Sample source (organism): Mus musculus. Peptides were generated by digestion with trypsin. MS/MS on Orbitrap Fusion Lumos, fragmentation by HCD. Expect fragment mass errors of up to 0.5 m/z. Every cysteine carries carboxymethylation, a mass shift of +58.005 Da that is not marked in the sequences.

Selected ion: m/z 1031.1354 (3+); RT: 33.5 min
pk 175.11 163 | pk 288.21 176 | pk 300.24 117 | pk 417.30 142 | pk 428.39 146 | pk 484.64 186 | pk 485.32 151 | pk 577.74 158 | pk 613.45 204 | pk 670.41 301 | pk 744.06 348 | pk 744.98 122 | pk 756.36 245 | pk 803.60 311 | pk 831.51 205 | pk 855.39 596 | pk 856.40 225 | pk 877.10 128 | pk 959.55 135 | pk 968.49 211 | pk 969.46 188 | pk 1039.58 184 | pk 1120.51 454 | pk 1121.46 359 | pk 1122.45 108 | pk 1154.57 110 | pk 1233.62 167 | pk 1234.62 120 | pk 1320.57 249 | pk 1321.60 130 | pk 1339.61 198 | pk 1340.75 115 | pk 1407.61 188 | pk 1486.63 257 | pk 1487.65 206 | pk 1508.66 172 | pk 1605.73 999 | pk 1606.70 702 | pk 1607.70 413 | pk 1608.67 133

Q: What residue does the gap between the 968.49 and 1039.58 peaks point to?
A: Spacing 71.09 -> alanine (A), residue mass 71.04.

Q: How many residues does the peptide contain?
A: Residue count: 28.

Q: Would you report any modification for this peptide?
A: Yes. Modification entry: oxidation on M1.

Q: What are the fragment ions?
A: 175.11 y1 +R, 288.21 y2 +I, 417.30 y3 +E, 670.41 y6 +GPV, 831.51 y7 +C, 959.55 y8 +Q, 1120.51 y9 +C, 1233.62 y10 +I, 1320.57 y11 +S, 1407.61 y12 +S, 1508.66 y13 +T, 1605.73 y14 +P, 803.60 y14++, 877.10 y15++ +F, 756.36 b7, 855.39 b8 +V, 428.39 b8++, 968.49 b9 +L, 484.64 b9++, 1039.58 b10 +A, 1154.57 b11 +D, 577.74 b11++, 1339.61 b13 +AN, 1486.63 b14 +F, 744.06 b14++, 613.45 y5 or b12++, 856.40 b8 isotope, 1121.46 y9 isotope, 1234.62 y10 isotope, 1340.75 b13 isotope, 1487.65 b14 isotope, 1606.70 y14 isotope

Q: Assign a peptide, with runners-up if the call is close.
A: M[Oxidation]GHGDEIVLADANFPTSSICQCGPVEIR
Confidence: 95%

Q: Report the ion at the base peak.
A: The signal at m/z 1605.73 corresponds to y14, namely the last 14 residues (PTSSICQCGPVEIR), charge 1+.

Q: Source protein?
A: Fucose mutarotase (Fuom, Q8R2K1), residues 22 to 49.